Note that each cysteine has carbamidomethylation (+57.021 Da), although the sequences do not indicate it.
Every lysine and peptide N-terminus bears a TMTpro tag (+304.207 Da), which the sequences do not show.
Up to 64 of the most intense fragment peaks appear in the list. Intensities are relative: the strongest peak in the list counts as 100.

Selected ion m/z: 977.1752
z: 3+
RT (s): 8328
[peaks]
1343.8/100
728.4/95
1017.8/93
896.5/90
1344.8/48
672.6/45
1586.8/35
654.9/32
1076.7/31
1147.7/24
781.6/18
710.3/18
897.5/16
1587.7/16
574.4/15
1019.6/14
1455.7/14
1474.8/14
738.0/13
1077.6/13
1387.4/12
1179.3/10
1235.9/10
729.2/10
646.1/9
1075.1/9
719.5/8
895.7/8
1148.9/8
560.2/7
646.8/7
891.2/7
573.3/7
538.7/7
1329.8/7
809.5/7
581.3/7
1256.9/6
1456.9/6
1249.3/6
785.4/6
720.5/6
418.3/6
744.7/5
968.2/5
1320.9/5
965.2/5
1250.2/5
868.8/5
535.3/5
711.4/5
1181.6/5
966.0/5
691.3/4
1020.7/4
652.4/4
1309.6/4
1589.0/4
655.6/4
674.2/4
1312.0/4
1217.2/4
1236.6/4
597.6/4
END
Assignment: IYAEDPSNNFMPVAGPLVHLSTPR (99%)
PTMs: only the fixed ones; Theoretical neutral mass: 2928.5129 Da; Bonds covered: 17 of 23; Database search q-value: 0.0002; From protein: Methylcrotonoyl-CoA carboxylase subunit alpha, mitochondrial (MCCC1, Q96RQ3); Location: 386-409; Observed mass: 2928.504 Da
Labelled peaks:
418.3,b1+
573.3,y5+
574.4,y11++
581.3,b2+
652.4,b3+
654.9,b9++
672.6,y13++
710.3,y6+
711.4,y6+ isotope
728.4,b10++
738.0,y14++
781.6,b4+
809.5,y7+
868.8,y16++
896.5,b5+
897.5,b5+ isotope
1017.8,y19++
1019.6,y9+
1020.7,y9+ isotope
1075.1,y20++
1076.7,y10+
1077.6,y10+ isotope
1147.7,y11+
1179.3,b19++
1235.9,b20++
1256.9,y23++
1329.8,b22++
1343.8,y13+
1344.8,y13+ isotope
1455.7,b10+
1474.8,y14+
1586.8,b11+
1587.7,b11+ isotope

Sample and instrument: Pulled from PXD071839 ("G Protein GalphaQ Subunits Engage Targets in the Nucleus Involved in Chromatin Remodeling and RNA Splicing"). The sample was taken from Homo sapiens. The sample: strain: HEK293A; material: cells; extract: streptavidin pulldown of biotinylated proteins; multiplexed conditions: Galphaq(Q209L)-TurboID, Galphaq(wild type)-TurboID, TurboID-CaaX control. The enzyme used for digestion was trypsin. The spectra come from Orbitrap Fusion, and fragmentation was by CID. Fragment tolerance: 0.5 m/z.